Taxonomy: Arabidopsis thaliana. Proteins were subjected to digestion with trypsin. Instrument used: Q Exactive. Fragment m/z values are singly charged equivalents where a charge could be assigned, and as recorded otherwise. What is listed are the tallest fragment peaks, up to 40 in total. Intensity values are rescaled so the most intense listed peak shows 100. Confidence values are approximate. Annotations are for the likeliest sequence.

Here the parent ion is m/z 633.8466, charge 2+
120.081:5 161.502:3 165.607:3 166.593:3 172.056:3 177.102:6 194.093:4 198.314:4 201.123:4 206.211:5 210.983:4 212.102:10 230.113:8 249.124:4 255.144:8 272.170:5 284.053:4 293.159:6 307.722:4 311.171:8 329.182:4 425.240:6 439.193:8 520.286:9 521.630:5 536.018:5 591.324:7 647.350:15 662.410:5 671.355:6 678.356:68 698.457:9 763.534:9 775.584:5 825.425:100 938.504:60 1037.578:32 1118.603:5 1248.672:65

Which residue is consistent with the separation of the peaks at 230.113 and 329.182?
The step is 99.069; valine (V) has residue mass 99.068 and matches it.

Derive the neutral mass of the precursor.
The expression (m/z − 1.00728) × 2 evaluates to 1265.679 Da.

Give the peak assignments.
272.170 [y2]; 520.286 [y4]; 591.324 [y5]; 678.356 [y6]; 825.425 [y7]; 938.504 [y8]; 1037.578 [y9]; 230.113 [b2]; 329.182 [b3]; 255.144 [y2-NH3]; 212.102 [b2-H2O]; 311.171 [b3-H2O]; 425.240 [b4-NH3]; 201.123 [int. TV]; 249.124 [int. TF]; 120.081 [immonium F]

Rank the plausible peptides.
1) QTVLFSATFPR	0.99